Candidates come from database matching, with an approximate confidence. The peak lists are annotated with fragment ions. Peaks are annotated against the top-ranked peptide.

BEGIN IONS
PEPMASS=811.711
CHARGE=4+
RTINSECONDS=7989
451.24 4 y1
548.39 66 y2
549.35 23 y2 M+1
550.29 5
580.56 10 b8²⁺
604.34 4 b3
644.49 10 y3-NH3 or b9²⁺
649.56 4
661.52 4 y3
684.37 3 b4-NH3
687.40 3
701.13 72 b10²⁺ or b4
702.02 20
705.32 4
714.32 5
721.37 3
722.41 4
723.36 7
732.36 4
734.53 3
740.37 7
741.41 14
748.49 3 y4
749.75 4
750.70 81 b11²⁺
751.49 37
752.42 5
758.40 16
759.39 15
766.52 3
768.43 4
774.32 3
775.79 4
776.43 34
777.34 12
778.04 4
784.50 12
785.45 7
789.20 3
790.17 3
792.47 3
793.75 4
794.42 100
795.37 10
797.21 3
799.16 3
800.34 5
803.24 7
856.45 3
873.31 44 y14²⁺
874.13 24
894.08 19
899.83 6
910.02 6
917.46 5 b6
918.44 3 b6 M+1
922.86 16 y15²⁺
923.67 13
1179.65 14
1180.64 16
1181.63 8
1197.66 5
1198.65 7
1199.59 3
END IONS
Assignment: [+304.2071]-NANPSELEQIVPSPAFILAAESLPK[+304.2071] (prob. 90%)
PTMs: a TMTpro tag on the N-terminus and a TMTpro tag on K25
Share of listed intensity explained: 41%
Backbone bonds with an ion: 9 of 24
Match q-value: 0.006
Stretches of unproven order: N1-N3, P4-E6, L7-E8, Q9-I10, P12-E21

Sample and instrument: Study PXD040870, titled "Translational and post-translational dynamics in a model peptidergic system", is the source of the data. Species of origin: Rattus norvegicus. The sample: strain: Sprague Dawley; material: supraoptic nucleus (neuronal cell bodies); group: treatments mixed within TMT plex: control and 48 h water deprivation; fraction: 13. For digestion, trypsin was used. Precursors were fragmented using CID; instrument: Orbitrap Fusion Lumos. MS2 resolution: low (0.5 m/z tolerance).